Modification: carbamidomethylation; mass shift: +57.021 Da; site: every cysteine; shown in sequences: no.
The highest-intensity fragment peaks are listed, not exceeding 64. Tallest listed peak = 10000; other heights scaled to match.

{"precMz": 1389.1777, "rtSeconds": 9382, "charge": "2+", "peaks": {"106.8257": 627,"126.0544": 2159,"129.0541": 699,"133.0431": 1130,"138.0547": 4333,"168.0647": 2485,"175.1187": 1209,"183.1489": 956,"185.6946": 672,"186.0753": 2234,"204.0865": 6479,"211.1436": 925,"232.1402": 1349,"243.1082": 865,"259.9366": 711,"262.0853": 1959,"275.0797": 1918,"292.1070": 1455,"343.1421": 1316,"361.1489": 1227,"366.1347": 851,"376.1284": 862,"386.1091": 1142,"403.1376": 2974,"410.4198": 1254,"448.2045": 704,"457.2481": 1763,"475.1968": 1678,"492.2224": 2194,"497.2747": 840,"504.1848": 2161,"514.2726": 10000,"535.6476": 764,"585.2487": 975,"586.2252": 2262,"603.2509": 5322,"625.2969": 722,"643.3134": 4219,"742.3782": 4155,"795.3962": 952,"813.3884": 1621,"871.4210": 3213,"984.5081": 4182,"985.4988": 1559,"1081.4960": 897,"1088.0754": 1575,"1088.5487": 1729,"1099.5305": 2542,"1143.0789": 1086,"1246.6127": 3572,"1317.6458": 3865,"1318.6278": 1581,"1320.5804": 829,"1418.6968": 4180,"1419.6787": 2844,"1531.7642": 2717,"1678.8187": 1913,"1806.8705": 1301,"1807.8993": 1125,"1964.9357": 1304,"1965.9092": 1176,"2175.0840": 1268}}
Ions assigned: none
First choice: unidentified

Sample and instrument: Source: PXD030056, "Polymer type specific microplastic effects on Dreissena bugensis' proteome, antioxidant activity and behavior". Sample from Dreissena rostriformis bugensis. Conditions of this sample: material: digestive gland. Digestion was done with trypsin. These spectra were measured on Q Exactive HF-X.